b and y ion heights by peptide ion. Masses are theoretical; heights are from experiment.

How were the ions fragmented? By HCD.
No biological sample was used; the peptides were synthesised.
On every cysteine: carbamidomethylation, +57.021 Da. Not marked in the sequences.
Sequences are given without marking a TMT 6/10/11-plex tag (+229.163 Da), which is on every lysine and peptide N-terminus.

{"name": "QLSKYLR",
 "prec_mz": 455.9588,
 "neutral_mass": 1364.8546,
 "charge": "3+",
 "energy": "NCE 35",
 "peak_mz": [1008.640,895.556,596.379,558.345,539.837,504.824,471.313,458.305,451.266,448.282,404.766,358.229,288.203,175.119],
 "h": [0.050,0.040,0.400,0.040,0.590,0.170,0.080,0.700,0.030,0.070,0.090,0.210,0.040,1.000],
 "ann": ["y6","y5","b6++","b3","b5++","y6++","b2","b4++","y3","y5++","y4++","b1","y2","y1"]}

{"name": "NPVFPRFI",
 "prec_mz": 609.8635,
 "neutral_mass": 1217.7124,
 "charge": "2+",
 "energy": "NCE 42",
 "peak_mz": [875.514,784.456,778.461,687.403,679.393,540.334,532.324,470.782,441.266,435.271,344.213,279.170,132.102],
 "h": [0.440,0.020,0.060,0.430,0.140,0.640,0.240,0.160,0.180,0.020,1.000,0.110,0.020],
 "ann": ["y7","b5","y6","b4","y5","b3","y4","b6++","b2","y3","b1","y2","y1"]}

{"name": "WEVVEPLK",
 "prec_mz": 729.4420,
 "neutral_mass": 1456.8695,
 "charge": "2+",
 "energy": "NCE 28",
 "peak_mz": [1082.608,1042.635,913.592,872.472,814.524,743.429,644.361,586.413,545.292,416.250,376.276],
 "h": [0.130,0.230,0.270,0.730,0.400,0.390,0.390,1.000,0.420,0.260,0.320],
 "ann": ["b7","y7","y6","b5","y5","b4","b3","y3","b2","b1","y1"]}

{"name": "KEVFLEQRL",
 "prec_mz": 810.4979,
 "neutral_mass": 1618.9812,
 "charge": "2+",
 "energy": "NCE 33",
 "peak_mz": [1332.793,1204.734,1075.692,1033.568,962.608,904.525,815.539,805.457,744.951,716.471,666.900,658.388,602.871,587.428,545.304,538.349,481.807,416.262,288.203],
 "h": [0.040,0.490,0.120,0.150,0.130,0.170,0.160,0.120,0.490,0.250,0.220,0.070,0.240,0.190,0.070,0.100,0.100,1.000,0.050],
 "ann": ["b7","b6","b5","y8","b4","y7","b3","y6","b8++","b2","b7++","y5","b6++","b1","y4","b5++","b4++","y3","y2"]}